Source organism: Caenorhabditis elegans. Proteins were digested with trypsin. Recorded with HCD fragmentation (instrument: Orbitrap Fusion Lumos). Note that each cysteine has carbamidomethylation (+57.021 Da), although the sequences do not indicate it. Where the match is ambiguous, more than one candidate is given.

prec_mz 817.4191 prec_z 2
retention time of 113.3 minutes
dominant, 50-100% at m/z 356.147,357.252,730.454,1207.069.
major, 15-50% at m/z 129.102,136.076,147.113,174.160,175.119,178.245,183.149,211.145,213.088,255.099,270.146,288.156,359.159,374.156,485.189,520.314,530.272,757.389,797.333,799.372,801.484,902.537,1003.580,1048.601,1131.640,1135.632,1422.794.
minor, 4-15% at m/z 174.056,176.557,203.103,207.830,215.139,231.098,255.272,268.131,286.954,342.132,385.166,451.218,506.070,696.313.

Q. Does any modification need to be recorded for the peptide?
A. The answer is yes: acetylation on the N-terminus.

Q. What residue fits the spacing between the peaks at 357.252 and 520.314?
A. Difference 163.062, in line with tyrosine (Y) (residue mass 163.063).

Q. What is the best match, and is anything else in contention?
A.
  [Acetyl]-TETEQTTAPIYPLK: almost certain, 99%

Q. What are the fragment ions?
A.
- 129.102: y1-H2O+
- 136.076: Y immonium
- 147.113: y1+
- 183.149: internal-PI-CO
- 203.103: internal-TT
- 211.145: internal-PI
- 213.088: internal-ET-H2O
- 231.098: internal-ET
- 255.099: b2-H2O+
- 270.146: internal-TAP
- 356.147: b3-H2O+
- 357.252: y3+
- 359.159: internal-TEQ
- 374.156: b3+
- 485.189: b4-H2O+
- 520.314: y4+
- 730.454: y6+
- 801.484: y7+
- 902.537: y8+
- 1003.580: y9+
- 1131.640: y10+

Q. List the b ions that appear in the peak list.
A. b3.

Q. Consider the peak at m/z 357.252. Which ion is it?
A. You are looking at y3+ at m/z 357.252, which corresponds to the last 3 residues (PLK), charge 1+.

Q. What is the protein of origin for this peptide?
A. Eukaryotic translation initiation factor 4E-1 (ife-1, O45551), residues 2 to 15.